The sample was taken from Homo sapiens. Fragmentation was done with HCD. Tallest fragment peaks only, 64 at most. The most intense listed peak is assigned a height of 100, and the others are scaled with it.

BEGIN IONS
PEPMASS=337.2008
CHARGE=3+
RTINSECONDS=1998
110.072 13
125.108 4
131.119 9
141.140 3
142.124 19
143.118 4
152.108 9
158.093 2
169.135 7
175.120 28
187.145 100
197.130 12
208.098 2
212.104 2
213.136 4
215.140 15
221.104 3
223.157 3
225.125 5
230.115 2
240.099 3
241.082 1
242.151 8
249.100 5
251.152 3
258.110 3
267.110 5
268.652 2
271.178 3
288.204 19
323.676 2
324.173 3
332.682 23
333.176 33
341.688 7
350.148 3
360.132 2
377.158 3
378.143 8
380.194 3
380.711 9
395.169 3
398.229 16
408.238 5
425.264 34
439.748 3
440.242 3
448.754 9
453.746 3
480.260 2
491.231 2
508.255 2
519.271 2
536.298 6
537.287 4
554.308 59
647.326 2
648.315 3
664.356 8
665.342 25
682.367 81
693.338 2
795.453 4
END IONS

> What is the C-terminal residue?
The residue is arginine (R).

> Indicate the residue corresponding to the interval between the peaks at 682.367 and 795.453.
With a residue mass of 113.084, leucine or isoleucine (L/I) matches the gap of 113.086.

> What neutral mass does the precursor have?
Subtract 1.00728 from the m/z and multiply the result by 3: 1008.581 Da.

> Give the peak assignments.
175.120 is y1, 288.204 is y2, 425.264 is y3, 213.136 is y3^2, 554.308 is y4, 682.367 is y5, 341.688 is y5^2, 795.453 is y6, 398.229 is y6^2, 448.754 is y7^2, 215.140 is b2, 158.093 is y1-NH3, 271.178 is y2-NH3, 408.238 is y3-NH3, 536.298 is y4-H2O, 268.652 is y4-H2O^2, 664.356 is y5-H2O, 665.342 is y5-NH3, 332.682 is y5-H2O^2, 333.176 is y5-NH3^2, 439.748 is y7-H2O^2, 440.242 is y7-NH3^2, 197.130 is b2-H2O, 187.145 is a2, 223.157 is int(HL-CO), 230.115 is int(QE-CO), 240.099 is int(QE-H2O), 242.151 is int(LQ), 249.100 is int(EH-H2O), 251.152 is int(HL), 258.110 is int(QE), 267.110 is int(EH), 377.158 is int(QEH-H2O), 380.194 is int(EHL), 395.169 is int(QEH), 508.255 is int(LQEH), 110.072 is Imm-H

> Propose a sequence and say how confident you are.
LTLQEHLR (confidence 99%)

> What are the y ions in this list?
y1, y2, y3, y4, y5, y6 and y7.

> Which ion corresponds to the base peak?
m/z 187.145 is identified as a2, representing the first 2 residues (LT), charge 1+, minus CO.

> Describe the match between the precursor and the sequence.
Error +8.8 ppm vs. calculated m/z 337.1978.